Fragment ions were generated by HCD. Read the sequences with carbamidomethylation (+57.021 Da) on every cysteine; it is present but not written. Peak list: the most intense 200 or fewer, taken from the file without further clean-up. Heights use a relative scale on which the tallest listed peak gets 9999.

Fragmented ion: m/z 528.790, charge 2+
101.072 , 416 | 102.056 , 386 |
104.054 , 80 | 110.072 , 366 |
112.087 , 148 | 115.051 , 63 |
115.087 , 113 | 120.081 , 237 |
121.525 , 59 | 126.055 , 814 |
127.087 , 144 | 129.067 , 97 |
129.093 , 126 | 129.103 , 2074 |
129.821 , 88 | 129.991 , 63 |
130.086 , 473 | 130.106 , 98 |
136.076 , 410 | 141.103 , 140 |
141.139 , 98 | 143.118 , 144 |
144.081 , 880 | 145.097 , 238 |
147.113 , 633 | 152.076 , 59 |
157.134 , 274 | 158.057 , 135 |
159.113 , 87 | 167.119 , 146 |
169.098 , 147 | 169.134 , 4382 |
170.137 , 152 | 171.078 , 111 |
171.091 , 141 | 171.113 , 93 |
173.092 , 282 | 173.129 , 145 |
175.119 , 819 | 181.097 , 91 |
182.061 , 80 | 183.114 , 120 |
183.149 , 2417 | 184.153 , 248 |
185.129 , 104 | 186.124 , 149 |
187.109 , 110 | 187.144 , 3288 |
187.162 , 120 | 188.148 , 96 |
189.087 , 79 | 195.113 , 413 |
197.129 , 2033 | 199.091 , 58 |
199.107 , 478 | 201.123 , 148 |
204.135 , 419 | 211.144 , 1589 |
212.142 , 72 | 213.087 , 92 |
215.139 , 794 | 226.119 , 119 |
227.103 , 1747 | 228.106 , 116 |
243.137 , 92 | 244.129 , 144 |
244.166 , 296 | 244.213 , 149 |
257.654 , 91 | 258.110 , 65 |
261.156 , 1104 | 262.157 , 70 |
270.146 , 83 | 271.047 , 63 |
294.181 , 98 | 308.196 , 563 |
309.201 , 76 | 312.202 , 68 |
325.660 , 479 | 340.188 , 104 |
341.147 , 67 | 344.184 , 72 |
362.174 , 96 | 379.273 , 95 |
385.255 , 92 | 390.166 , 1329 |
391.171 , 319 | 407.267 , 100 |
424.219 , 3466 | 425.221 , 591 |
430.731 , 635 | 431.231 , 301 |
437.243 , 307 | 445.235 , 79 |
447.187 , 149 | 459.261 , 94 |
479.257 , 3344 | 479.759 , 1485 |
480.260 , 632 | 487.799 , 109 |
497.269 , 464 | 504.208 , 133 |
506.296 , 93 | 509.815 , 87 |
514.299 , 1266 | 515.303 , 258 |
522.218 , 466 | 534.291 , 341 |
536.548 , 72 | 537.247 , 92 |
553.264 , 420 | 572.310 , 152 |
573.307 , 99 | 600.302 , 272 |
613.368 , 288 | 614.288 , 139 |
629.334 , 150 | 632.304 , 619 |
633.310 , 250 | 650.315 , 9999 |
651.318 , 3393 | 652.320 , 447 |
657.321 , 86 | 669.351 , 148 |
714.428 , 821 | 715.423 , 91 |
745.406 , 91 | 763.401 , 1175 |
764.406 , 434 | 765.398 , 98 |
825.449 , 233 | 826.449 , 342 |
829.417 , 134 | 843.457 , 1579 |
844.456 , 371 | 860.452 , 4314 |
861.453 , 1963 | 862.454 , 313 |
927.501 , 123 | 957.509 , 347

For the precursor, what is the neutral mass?
1055.565 Da = 2 × (m/z − 1.00728).

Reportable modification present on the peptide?
No modifications to list.

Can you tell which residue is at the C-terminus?
K = lysine.

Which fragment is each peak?
147.113 y1 +K, 204.135 y2 +G, 261.156 y3 +G, 424.219 y4 +Y, 553.264 y5 +E, 650.315 y6 +P, 325.660 y6++, 763.401 y7 +L, 860.452 y8 +P, 430.731 y8++, 957.509 y9 +P, 479.257 y9++, 197.129 b2 +VP, 294.181 b3 +P, 407.267 b4 +L, 129.103 y1-H2O, 130.086 y1-NH3, 186.124 y2-H2O, 187.109 y2-NH3, 244.129 y3-NH3, 632.304 y6-H2O, 169.134 a2, 379.273 a4, 115.051 internal-GG, 167.119 internal-PP-CO, 183.149 internal-PL-CO, 195.113 internal-PP, 199.107 internal-PE-CO, 211.144 internal-PL, 227.103 internal-PE, 308.196 internal-PPL, 340.188 internal-LPE, 390.166 internal-PEY, 437.243 internal-PLPE, 447.187 internal-PEYG, 504.208 internal-PEYGG, 534.291 internal-PPLPE, 600.302 internal-PLPEY, 657.321 internal-PLPEYG, 102.056 imm E, 136.076 imm Y, 170.137 a2 isotope, 184.153 internal-PL-CO isotope, 228.106 internal-PE isotope, 262.157 y3 isotope, 309.201 internal-PPL isotope, 391.171 internal-PEY isotope, 425.221 y4 isotope, 431.231 y8++ isotope, 479.759 y9++ isotope, 480.260 y9++ 2nd isotope, 633.310 y6-H2O isotope, 651.318 y6 isotope, 652.320 y6 2nd isotope, 764.406 y7 isotope, 861.453 y8 isotope, 862.454 y8 2nd isotope

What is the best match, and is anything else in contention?
- VPPLPEYGGK, probability 99%

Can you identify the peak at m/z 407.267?
m/z 407.267 is labelled b4, which refers to the first 4 residues (VPPL), charge 1+.

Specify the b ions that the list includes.
b2, b3 and b4.